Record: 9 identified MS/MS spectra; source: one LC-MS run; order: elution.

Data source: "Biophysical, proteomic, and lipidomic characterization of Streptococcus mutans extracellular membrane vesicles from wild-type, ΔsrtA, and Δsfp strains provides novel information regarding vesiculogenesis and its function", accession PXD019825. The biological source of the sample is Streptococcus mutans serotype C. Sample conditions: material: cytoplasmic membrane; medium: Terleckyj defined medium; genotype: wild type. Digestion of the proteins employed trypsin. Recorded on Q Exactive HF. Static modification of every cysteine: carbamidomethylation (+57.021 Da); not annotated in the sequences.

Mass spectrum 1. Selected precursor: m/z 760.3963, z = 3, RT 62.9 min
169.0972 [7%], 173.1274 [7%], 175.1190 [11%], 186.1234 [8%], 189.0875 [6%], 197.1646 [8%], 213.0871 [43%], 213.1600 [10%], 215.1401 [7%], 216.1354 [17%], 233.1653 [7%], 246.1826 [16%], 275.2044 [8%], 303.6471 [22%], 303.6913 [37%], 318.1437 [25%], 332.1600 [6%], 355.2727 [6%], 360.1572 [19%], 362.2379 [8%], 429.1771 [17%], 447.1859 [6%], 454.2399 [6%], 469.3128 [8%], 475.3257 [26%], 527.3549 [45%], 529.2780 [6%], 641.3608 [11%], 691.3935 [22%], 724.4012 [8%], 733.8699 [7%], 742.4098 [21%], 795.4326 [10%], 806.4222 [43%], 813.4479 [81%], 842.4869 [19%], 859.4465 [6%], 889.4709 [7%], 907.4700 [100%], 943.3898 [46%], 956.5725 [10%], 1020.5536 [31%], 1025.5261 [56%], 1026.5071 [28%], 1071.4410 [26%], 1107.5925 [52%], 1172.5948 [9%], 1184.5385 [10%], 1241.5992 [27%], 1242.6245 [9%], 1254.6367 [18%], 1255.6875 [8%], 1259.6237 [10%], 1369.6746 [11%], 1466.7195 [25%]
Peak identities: internal-AP at 169.0972 | internal-PD at 213.0871 | internal-LT at 215.1401 | internal-SK at 216.1354 | y2+ at 275.2044 | internal-PDF at 360.1572 | y3+ at 362.2379 | internal-PDFS at 447.1859 | y8++ at 454.2399 | b4+ at 469.3128 | y4+ at 475.3257 | b6+ at 641.3608 | y6+ at 691.3935 | b7-H2O+ at 724.4012 | y13++ at 733.8699 | b7+ at 742.4098 | b8-H2O+ at 795.4326 | y7+ at 806.4222 | b8+ at 813.4479 | y8-H2O+ at 889.4709 | y8+ at 907.4700 | y9+ at 1020.5536 | b10+ at 1025.5261 | y10+ at 1107.5925 | b11+ at 1172.5948 | b12-H2O+ at 1241.5992 | y11+ at 1254.6367 | b12+ at 1259.6237 | y12+ at 1369.6746 | y13+ at 1466.7195
Best hit: KLQVGDTAPDFSLTDTDLSKK
Confidence: 0.99
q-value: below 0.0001
Protein: Thiol peroxidase (tpx, Q8DUK3)
Protein positions: 15-35

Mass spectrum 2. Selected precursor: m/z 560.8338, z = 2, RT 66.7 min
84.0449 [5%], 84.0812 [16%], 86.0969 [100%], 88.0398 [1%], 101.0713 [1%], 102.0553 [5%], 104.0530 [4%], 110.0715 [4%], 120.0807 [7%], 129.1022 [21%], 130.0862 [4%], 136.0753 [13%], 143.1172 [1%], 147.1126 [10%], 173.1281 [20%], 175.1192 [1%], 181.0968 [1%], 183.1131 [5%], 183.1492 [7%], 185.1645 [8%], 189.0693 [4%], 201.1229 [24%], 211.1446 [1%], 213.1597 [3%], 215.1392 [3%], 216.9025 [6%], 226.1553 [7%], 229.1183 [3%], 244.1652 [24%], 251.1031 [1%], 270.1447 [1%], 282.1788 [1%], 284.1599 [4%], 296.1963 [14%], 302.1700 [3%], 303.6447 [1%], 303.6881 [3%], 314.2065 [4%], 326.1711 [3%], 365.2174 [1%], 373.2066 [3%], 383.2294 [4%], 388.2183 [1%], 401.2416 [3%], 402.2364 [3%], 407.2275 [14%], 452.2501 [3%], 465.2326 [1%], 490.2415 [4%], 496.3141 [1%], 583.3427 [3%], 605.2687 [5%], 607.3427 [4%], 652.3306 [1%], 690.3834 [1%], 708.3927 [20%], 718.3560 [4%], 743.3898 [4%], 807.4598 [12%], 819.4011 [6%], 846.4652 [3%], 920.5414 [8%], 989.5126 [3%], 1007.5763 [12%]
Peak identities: imm. K-NH3 at 84.0812 | imm. L/I at 86.0969 | y1-H2O+ at 129.1022 | y1-NH3+ at 130.0862 | imm. Y at 136.0753 | y1+ at 147.1126 | a2+ at 173.1281 | b2-H2O+ at 183.1131 | internal-LV-CO at 185.1645 | b2+ at 201.1229 | internal-LV at 213.1597 | y2-H2O+ at 226.1553 | y2+ at 244.1652 | internal-TSI-H2O at 284.1599 | b3-H2O+ at 296.1963 | internal-TSI at 302.1700 | b3+ at 314.2065 | internal-SLVT at 401.2416 | y3+ at 407.2275 | internal-TSIY at 465.2326 | b5-H2O+ at 496.3141 | b6-H2O+ at 583.3427 | y5+ at 607.3427 | y6-H2O+ at 690.3834 | y6+ at 708.3927 | y7+ at 807.4598 | y8+ at 920.5414 | y9+ at 1007.5763
Best hit: ISLVTSIYPK
Confidence: 0.99
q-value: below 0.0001
Protein: Histidine phosphatase family protein (IGS65_004545, A0AAX1K4N7)
Protein positions: 95-104

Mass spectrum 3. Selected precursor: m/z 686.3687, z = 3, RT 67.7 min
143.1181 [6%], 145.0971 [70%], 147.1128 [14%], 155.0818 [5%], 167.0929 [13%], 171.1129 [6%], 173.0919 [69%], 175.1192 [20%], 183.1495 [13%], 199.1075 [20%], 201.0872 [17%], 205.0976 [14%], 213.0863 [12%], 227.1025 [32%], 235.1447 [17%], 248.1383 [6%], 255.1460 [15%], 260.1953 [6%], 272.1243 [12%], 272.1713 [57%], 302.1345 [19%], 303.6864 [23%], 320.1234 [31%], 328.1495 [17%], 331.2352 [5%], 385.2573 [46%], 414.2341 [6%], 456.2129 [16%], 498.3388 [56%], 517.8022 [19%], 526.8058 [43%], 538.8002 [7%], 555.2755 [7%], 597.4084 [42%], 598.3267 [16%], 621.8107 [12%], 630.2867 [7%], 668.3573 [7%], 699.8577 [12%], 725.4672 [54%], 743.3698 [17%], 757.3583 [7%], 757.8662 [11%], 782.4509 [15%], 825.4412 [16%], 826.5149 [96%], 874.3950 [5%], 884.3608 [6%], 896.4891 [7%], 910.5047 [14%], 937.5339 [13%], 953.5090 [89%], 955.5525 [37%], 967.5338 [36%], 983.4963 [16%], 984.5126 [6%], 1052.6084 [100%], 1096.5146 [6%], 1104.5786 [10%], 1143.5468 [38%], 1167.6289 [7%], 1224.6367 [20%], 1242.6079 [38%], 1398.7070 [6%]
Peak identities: y1+ at 175.1192 | b5+ at 598.3267 | y4+ at 630.2867 | y5+ at 743.3698 | b7+ at 782.4509 | b8+ at 910.5047 | y7+ at 953.5090 | b9+ at 967.5338 | b10+ at 1104.5786
Best hit: RLDVNIAQGHPIIEYYR
Confidence: 0.99
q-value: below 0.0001
Protein: Adenylate kinase (adk, Q8DS33)
Protein positions: 167-183
Probably mixed in: FGDPETQVILPR, charge 2, m/z 686.37; its peaks: b2+ at 205.0976 | y2+ at 272.1713 | b3+ at 320.1234 | y3+ at 385.2573 | y4+ at 498.3388 | y5+ at 597.4084 | y6+ at 725.4672 | y7+ at 826.5149 | b8+ at 874.3950 | y8+ at 955.5525 | y9+ at 1052.6084 | y10+ at 1167.6289

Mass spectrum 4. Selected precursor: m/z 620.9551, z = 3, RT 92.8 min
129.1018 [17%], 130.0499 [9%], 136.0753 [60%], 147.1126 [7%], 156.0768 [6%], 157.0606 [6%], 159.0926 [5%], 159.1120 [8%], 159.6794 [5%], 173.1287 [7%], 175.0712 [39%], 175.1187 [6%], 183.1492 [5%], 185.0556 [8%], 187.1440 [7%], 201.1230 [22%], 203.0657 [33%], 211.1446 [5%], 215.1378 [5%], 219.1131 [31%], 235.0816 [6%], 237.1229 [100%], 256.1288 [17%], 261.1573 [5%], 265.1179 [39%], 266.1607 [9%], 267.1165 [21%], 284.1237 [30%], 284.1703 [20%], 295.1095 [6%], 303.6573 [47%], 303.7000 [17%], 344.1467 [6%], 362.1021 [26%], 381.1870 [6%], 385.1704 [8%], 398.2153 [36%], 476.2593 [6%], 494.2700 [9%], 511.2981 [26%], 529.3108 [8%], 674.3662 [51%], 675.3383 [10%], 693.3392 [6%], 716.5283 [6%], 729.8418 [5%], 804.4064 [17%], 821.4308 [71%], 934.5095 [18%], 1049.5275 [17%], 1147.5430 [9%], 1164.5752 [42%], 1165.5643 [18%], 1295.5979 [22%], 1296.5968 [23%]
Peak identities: y1-H2O+ at 129.1018 | imm. Y at 136.0753 | y1+ at 147.1126 | internal-VT-CO at 173.1287 | a2+ at 175.0712 | b2-H2O+ at 185.0556 | internal-VT at 201.1230 | b2+ at 203.0657 | internal-TY-CO at 237.1229 | internal-IF at 261.1573 | internal-TY at 265.1179 | y2-H2O+ at 266.1607 | internal-YM-CO at 267.1165 | b3-H2O+ at 284.1237 | y2+ at 284.1703 | internal-YM at 295.1095 | internal-DDI at 344.1467 | internal-MDD at 362.1021 | y3-NH3+ at 381.1870 | b4-H2O+ at 385.1704 | y3+ at 398.2153 | y4-NH3+ at 494.2700 | y4+ at 511.2981 | y5+ at 674.3662 | y11++ at 729.8418 | y6-NH3+ at 804.4064 | y6+ at 821.4308 | y7+ at 934.5095 | y8+ at 1049.5275 | y9-NH3+ at 1147.5430 | y9+ at 1164.5752 | y10+ at 1295.5979 | y10+ M+1 at 1296.5968
Best hit: DSVTYMDDIFYLNHK
Confidence: 0.99
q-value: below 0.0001
Protein: Signal peptidase I (lepB, Q8DTX9)
Protein positions: 81-95

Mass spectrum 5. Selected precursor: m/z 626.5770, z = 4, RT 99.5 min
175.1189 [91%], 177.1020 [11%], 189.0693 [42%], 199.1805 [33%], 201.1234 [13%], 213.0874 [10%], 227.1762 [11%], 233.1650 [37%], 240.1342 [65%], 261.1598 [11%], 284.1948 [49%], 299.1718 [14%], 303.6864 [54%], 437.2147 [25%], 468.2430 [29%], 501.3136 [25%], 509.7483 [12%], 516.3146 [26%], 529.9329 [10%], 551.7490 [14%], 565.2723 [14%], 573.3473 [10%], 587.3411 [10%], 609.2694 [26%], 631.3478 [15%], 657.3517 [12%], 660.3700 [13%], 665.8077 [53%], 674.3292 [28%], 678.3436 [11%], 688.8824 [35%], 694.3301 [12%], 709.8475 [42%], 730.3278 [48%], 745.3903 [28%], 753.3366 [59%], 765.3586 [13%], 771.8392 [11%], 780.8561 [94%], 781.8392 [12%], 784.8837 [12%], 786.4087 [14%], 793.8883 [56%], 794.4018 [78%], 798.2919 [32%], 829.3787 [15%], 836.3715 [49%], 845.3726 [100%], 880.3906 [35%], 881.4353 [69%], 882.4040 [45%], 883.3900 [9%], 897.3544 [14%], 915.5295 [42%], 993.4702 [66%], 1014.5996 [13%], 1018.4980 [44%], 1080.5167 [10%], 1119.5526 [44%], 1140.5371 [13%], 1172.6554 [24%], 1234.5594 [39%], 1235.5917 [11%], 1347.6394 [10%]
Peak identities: y1+ at 175.1189 | internal-PAA at 240.1342 | b3+ at 299.1718 | internal-PAALD at 468.2430 | y8++ at 509.7483 | y4+ at 516.3146 | y10-NH3++ at 609.2694 | y5+ at 631.3478 | b7+ at 657.3517 | y11-NH3++ at 665.8077 | y11++ at 674.3292 | y12++ at 709.8475 | y14-H2O++ at 784.8837 | b8-H2O+ at 786.4087 | y14++ at 793.8883 | y6+ at 794.4018 | y7+ at 881.4353 | y8+ at 1018.4980 | y9+ at 1119.5526 | y10+ at 1234.5594 | y11+ at 1347.6394
Best hit: IQGISTGFIPAALDTHSYDEVIR
Confidence: 0.99
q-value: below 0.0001
Protein: Cysteine synthase (cysK, A0AAX1JZP6)
Protein positions: 221-243

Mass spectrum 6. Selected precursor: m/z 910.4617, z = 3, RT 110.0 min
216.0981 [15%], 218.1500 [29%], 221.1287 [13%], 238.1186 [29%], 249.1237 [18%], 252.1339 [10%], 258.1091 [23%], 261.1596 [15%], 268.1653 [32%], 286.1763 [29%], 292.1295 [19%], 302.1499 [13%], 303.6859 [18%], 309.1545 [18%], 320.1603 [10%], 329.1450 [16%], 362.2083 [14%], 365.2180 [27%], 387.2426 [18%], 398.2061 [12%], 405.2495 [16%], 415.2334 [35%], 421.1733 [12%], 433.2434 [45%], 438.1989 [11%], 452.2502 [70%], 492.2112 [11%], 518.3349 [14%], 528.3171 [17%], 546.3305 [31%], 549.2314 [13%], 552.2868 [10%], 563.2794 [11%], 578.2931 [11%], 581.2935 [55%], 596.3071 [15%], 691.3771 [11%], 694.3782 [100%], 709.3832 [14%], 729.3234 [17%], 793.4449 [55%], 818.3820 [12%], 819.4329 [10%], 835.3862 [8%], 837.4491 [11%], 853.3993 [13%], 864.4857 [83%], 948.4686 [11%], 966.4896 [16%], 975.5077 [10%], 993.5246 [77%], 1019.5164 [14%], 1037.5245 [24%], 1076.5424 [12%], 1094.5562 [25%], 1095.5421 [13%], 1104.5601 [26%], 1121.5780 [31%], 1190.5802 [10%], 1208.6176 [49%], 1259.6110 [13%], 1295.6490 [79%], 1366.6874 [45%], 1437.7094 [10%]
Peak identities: internal-SQ at 216.0981 | y2+ at 218.1500 | internal-TF-CO at 221.1287 | internal-TF at 249.1237 | internal-QE at 258.1091 | internal-FI at 261.1596 | b3-H2O+ at 268.1653 | b3+ at 286.1763 | internal-YQ at 292.1295 | internal-ATF-H2O at 302.1499 | internal-ATF at 320.1603 | internal-QEA at 329.1450 | internal-TFI at 362.2083 | y3+ at 365.2180 | a4+ at 405.2495 | b4-H2O+ at 415.2334 | internal-YQE at 421.1733 | b4+ at 433.2434 | y4+ at 452.2502 | internal-YQEA at 492.2112 | a5+ at 518.3349 | b5-H2O+ at 528.3171 | b5+ at 546.3305 | y10-H2O++ at 552.2868 | y5-H2O+ at 563.2794 | y5+ at 581.2935 | b6-H2O+ at 691.3771 | y6+ at 694.3782 | b6+ at 709.3832 | y7+ at 793.4449 | b7-H2O+ at 819.4329 | b7+ at 837.4491 | y8+ at 864.4857 | b8+ at 966.4896 | y9-H2O+ at 975.5077 | y9+ at 993.5246 | b9-H2O+ at 1019.5164 | b9+ at 1037.5245 | b10-H2O+ at 1076.5424 | b10+ at 1094.5562 | y10-NH3+ at 1104.5601 | y10+ at 1121.5780 | y11+ at 1208.6176 | y12+ at 1295.6490 | y13+ at 1366.6874 | y14+ at 1437.7094
Best hit: LATFIYQEAGPTAASSQEAVLESFAK
Confidence: 0.99
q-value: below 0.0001
Protein: DNA ligase (ligA, Q8DT49)
Protein positions: 211-236

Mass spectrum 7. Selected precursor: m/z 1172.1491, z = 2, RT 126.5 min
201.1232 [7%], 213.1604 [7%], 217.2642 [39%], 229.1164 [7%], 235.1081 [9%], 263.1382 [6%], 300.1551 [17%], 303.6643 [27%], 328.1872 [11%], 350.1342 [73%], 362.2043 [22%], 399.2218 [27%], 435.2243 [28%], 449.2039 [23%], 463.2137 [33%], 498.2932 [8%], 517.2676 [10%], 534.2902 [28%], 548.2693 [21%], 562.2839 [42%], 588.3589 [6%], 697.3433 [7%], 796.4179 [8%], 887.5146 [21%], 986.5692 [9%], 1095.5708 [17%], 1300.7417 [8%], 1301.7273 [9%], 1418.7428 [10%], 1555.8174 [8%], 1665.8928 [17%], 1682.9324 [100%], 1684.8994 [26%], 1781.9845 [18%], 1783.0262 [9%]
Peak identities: internal-DI-CO at 201.1232 | internal-IV at 213.1604 | internal-DI at 229.1164 | b2+ at 235.1081 | internal-ADI at 300.1551 | internal-DIV at 328.1872 | b3+ at 350.1342 | y3+ at 362.2043 | internal-ADIV at 399.2218 | a4+ at 435.2243 | b4+ at 463.2137 | a5+ at 534.2902 | b5+ at 562.2839 | y8+ at 887.5146 | y9+ at 986.5692 | y12+ at 1300.7417 | y16-NH3+ at 1665.8928 | y16+ at 1682.9324 | y17+ at 1781.9845
Best hit: YADIVVPEGVSNLVAIDLINTK
Confidence: 0.90
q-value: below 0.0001
Protein: Uridine kinase (udk, Q8DTG1)
Protein positions: 179-200

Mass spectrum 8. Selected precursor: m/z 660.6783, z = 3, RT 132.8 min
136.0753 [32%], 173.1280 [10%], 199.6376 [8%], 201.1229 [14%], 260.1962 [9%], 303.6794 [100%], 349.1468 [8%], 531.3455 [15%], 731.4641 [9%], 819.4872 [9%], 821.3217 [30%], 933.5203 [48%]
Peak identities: imm. Y at 136.0753 | internal-SI-CO at 173.1280 | internal-SI at 201.1229 | y2+ at 260.1962 | b3+ at 349.1468 | y5+ at 531.3455 | y7+ at 731.4641 | b7+ at 821.3217 | y9+ at 933.5203
Best hit: YGQEEVDLIDSSIASILK
Confidence: 0.90
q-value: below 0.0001
Protein: DNA polymerase III subunit alpha (IGS65_002345, A0AAX1K3L9)
Protein positions: 585-602

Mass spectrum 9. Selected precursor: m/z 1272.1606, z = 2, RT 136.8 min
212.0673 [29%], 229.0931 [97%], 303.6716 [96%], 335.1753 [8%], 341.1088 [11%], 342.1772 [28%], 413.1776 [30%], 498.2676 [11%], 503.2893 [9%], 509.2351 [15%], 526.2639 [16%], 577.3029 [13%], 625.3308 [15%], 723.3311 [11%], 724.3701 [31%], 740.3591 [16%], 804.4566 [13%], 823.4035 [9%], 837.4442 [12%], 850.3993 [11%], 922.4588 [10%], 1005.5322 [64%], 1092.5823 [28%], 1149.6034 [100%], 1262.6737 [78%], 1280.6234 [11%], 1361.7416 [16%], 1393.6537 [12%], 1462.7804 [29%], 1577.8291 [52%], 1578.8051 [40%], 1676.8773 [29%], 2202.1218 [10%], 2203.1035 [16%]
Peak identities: b2-NH3+ at 212.0673 | b2+ at 229.0931 | y3+ at 335.1753 | b3+ at 342.1772 | internal-PSNN at 413.1776 | a5+ at 498.2676 | internal-LFLE at 503.2893 | b5-NH3+ at 509.2351 | b5+ at 526.2639 | y5+ at 577.3029 | internal-PSNNLV at 625.3308 | y6+ at 724.3701 | y7+ at 837.4442 | b8-NH3+ at 850.3993 | y9+ at 1005.5322 | y10+ at 1092.5823 | y11+ at 1149.6034 | y12+ at 1262.6737 | y13+ at 1361.7416 | y14+ at 1462.7804 | y15+ at 1577.8291 | y16+ at 1676.8773 | y21+ at 2202.1218
Best hit: NNIPSNNLVDTVIGSPALFLEGMK
Confidence: 0.99
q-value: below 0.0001
Protein: Triosephosphate isomerase (tpiA, P72484)
Protein positions: 29-52